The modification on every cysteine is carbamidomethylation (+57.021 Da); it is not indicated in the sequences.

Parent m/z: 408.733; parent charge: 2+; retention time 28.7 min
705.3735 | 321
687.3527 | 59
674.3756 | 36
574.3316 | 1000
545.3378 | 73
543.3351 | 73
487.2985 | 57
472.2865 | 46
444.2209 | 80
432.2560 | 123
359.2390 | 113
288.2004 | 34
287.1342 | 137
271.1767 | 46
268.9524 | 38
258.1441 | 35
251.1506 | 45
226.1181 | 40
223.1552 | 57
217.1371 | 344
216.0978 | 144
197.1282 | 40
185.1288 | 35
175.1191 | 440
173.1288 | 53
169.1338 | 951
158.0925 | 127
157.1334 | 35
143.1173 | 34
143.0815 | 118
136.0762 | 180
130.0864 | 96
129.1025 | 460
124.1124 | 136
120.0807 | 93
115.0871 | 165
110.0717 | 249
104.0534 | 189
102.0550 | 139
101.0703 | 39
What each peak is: 175.1191 [y1]; 115.0871 [a2]; 102.0550 [imm(E)]; 158.0925 [y1-NH3]; 432.2560 [y4]; 143.0815 [b2]; 545.3378 [y5]; 271.1767 [y2-NH3]; 674.3756 [y6]; 288.2004 [y2]
Plausible peptides: {"AAELSGIR": 0.99}
Modifications: none; Chemical formula: C34H61N11O12; Share of listed intensity explained: 20%; Bonds covered: 5 of 7; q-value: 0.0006; Measured neutral mass: 815.451 Da; Order not shown by the fragments: S5-G6

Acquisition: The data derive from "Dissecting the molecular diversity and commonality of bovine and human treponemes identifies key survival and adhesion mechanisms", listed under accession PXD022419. Sample details: material: cell pellet. enzyme=trypsin. The instrument was Q Exactive.